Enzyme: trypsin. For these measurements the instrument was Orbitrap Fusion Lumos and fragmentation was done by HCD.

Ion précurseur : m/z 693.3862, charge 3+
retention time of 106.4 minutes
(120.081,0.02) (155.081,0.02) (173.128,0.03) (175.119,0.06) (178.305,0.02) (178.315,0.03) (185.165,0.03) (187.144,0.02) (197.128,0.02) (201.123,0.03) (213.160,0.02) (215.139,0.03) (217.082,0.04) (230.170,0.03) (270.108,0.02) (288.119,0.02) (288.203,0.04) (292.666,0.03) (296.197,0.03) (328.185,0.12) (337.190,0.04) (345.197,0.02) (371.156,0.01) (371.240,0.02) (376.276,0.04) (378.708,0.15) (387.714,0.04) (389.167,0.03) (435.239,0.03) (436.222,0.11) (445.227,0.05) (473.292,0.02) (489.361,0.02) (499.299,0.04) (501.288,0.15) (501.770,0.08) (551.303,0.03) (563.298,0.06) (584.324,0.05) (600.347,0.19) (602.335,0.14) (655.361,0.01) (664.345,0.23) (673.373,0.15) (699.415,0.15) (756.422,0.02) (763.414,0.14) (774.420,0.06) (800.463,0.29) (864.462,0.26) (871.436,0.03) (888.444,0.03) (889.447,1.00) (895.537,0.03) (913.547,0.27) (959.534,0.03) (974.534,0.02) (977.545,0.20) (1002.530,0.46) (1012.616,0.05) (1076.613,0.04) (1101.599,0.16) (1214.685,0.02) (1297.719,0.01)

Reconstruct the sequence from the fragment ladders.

The precursor's neutral mass is 2077.137 Da, given m/z 693.3862 and charge 3+.

Beginning at water plus a proton (19.018), read the y ions from the C-terminus:
y1 175.119: +156.101 = R
y2 288.203: +113.084 = L/I
y3 435.239: +147.036 = M(+15.99)
y4 563.298: +128.059 = Q
y5 664.345: +101.047 = T
y6 763.414: +99.069 = V
y7 864.462: +101.048 = T
y8 977.545: +113.083 = L/I
y9 1076.613: +99.068 = V
Delta (MH+ - last y): 1001.53 = a stretch of undetermined residues

b fragments, read from the N-terminus, starting with one proton (1.007):
b1 345.197: +344.190 = possibly D, after taking off the terminal +229.16
b ion 501.288: +156.091 = perhaps R, or G + V (order unknown)
b ion 602.335: +101.047 = T
b ion 673.373: +71.038 = A
b ion 774.420: +101.047 = T
b ion 889.447: +115.027 = D
b ion 1002.530: +113.083 = L/I
b ion 1101.599: +99.069 = V
b ion 1214.685: +113.086 = L/I

Together the steps give (344.190 Da)(156.091 Da)TATDLVLTVTQM[Oxidation]LR, with each open stretch written as its mass. I and L are not distinguished.

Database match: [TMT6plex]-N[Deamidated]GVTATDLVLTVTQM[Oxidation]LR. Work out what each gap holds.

- [TMT6plex]-N[Deamidated]: calculated 344.190, observed 344.190
- GV: calculated 156.090, observed 156.091
The whole peptide comes to 2077.129 Da, against 2077.137 measured.

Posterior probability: 99%
Ions assigned: [(173.13, "VT-CO internal"), (175.12, "y1"), (185.17, "LV-CO internal"), (187.14, "LT-CO internal"), (197.13, "LT-H2O internal"), (201.12, "VT internal"), (213.16, "LV internal"), (215.14, "LT internal"), (217.08, "TD internal"), (230.17, "cleaved tag"), (270.11, "ATD-H2O internal"), (288.12, "ATD internal"), (288.20, "y2"), (328.19, "DLV internal"), (345.20, "b1"), (371.24, "y3-CH4SO"), (389.17, "TATD internal"), (435.24, "y3"), (473.29, "a3"), (499.30, "y4-CH4SO"), (501.29, "b3"), (563.30, "y4"), (584.32, "b4-H2O"), (600.35, "y5-CH4SO"), (602.34, "b4"), (655.36, "b5-H2O"), (664.35, "y5"), (673.37, "b5"), (699.42, "y6-CH4SO"), (763.41, "y6"), (774.42, "b6"), (800.46, "y7-CH4SO"), (864.46, "y7"), (871.44, "b7-H2O"), (889.45, "b7"), (913.55, "y8-CH4SO"), (959.53, "y8-H2O"), (974.53, "a8"), (977.55, "y8"), (1002.53, "b8"), (1012.62, "y9-CH4SO"), (1076.61, "y9"), (1101.60, "b9"), (1214.69, "b10"), (1297.72, "b11-H2O")]